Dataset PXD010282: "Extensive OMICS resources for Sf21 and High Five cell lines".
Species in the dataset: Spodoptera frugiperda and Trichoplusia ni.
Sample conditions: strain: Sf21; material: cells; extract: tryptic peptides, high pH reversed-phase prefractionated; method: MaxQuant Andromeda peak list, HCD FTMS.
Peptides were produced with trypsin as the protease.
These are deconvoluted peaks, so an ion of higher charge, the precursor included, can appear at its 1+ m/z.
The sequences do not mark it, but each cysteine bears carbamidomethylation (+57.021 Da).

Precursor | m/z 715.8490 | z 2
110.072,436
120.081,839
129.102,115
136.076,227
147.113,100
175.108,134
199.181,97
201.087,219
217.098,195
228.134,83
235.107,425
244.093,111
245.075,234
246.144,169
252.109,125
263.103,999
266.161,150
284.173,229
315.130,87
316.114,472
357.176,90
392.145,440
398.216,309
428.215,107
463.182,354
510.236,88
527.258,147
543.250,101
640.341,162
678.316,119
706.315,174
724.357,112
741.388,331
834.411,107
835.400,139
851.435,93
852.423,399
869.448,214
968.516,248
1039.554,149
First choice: FDEAVQTLENHK (99%)
Calculated mass: 1429.6838 Da
Intensity explained: 83%
Bond coverage: 10 of 11
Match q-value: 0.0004
Residues the ladder does not order: F1-D2
Interpreted peaks:
110.072 Imm-H
120.081 Imm-F
129.102 y(1)-H2O
147.113 y(1)
201.087 int. EA
228.134 int. VQ
235.107 a(2)
244.093 int. EN
245.075 int. DE
252.109 int. NH
263.103 b(2)
266.161 y(2)-H2O
284.173 y(2)
316.114 int. DEA
357.176 int. LEN
392.145 b(3)
398.216 y(3)
428.215 int. EAVQ
463.182 b(4)
510.236 y(4)-NH3
527.258 y(4)
640.341 y(5)
724.357 y(6)-NH3
741.388 y(6)
851.435 y(7)-H2O
852.423 y(7)-NH3
869.448 y(7)
968.516 y(8)
1039.554 y(9)